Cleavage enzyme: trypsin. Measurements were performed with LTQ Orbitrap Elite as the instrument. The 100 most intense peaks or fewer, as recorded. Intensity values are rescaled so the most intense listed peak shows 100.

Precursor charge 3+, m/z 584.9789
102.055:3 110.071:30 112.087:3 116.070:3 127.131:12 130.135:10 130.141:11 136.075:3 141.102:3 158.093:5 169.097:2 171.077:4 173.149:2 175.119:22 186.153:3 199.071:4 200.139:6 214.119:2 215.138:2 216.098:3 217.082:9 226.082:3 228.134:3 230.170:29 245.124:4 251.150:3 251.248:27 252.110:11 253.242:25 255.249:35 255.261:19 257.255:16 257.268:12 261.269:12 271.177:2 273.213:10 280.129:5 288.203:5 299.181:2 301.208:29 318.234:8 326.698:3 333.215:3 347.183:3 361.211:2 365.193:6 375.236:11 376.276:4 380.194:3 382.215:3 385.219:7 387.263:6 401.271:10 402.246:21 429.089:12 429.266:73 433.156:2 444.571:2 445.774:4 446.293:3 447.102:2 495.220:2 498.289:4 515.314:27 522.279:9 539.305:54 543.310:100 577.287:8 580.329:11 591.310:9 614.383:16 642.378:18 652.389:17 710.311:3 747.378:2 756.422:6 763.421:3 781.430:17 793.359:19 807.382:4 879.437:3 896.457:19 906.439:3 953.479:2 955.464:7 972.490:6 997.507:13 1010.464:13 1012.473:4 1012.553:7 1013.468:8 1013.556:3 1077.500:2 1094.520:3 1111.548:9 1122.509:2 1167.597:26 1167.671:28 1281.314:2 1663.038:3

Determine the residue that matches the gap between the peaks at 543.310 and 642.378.
That is a gap of 99.068, so it matches valine (V) (residue mass 99.068).

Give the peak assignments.
- y1, 175.12
- y2, 288.20
- y3, 402.25
- y4, 539.31
- y5, 652.39
- y5^2+, 326.70
- y6, 781.43
- y7, 896.46
- y8, 997.51
- y9, 1111.55
- b1, 301.21
- b2, 429.27
- b3, 543.31
- b4, 642.38
- b5, 756.42
- b7, 972.49
- y1-17, 158.09
- y2-17, 271.18
- y3-17, 385.22
- y4-17, 522.28
- y6-18, 763.42
- y6-18^2+, 382.22
- y7-17, 879.44
- y9-17, 1094.52
- b7-17, 955.46
- a1, 273.21
- a2, 401.27
- a3, 515.31
- a4, 614.38
- TD-18 internal, 199.07
- NL-28 internal, 200.14
- NV internal, 214.12
- NT internal, 216.10
- TD internal, 217.08
- NL internal, 228.13
- IH internal, 251.15
- HN internal, 252.11
- IHN internal, 365.19
- EIH internal, 380.19
- DEIH internal, 495.22
- immonium E, 102.06
- immonium H, 110.07
- immonium R-17, 112.09
- whole tag, 230.17
- tag reporter, 127.13
- tag reporter, 130.14
- tag reporter, 130.14

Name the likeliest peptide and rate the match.
[TMT6plex]-AQNVNTDEIHNLR [confident]

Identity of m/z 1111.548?
Identity of m/z 1111.548: y9 - the last 9 residues (NTDEIHNLR), charge 1+.

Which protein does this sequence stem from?
Apolipoprotein A-Ib (A0A3Q2D4Y7), residues 223 to 235.

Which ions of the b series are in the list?
b1, b2, b3, b4, b5 and b7.